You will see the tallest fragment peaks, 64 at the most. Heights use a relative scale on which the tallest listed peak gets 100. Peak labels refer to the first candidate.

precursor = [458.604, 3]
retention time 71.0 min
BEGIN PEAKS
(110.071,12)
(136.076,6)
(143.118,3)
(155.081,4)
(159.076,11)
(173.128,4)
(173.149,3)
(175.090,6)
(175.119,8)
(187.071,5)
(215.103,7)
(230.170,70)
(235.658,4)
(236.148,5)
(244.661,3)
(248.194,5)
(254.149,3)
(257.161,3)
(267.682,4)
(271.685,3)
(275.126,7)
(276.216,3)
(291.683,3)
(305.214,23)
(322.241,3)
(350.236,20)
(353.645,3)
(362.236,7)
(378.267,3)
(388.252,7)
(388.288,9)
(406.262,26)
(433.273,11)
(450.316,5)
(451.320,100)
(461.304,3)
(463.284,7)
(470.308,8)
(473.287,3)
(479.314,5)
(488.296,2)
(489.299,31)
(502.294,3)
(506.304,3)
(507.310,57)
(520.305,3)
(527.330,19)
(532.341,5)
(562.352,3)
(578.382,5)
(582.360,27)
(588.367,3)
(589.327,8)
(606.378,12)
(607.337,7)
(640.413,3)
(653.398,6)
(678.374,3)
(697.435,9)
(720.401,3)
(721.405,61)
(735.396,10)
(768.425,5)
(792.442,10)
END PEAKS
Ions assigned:
- y1, 451.32
- y2, 582.36
- y2(2+), 291.68
- y3, 653.40
- y4, 768.43
- b1, 406.26
- b2, 507.31
- b3, 606.38
- b4, 721.41
- b5, 792.44
- b2-H2O, 489.30
- b3-H2O, 588.37
- a1, 378.27
- a2, 479.31
- a3, 578.38
- internal DA-CO, 159.08
- internal DA, 187.07
- internal VD, 215.10
- intact tag, 305.21
Peptide: (tmtpro)-TTVDAMK(tmtpro)
ID confidence: 99%
PTMs: a TMTpro tag on the N-terminus and a TMTpro tag on K7 | Share of listed intensity explained: 56% | Cleavages seen: 6 of 6

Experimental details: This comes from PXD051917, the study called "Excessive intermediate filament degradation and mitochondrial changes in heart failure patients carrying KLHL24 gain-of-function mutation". Species of origin: Homo sapiens. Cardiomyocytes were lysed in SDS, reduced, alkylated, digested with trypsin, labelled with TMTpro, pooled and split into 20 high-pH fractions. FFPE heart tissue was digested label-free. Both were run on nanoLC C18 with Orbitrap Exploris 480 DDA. The enzyme used for digestion was trypsin. Instrument: Orbitrap Exploris 480; fragmentation: HCD.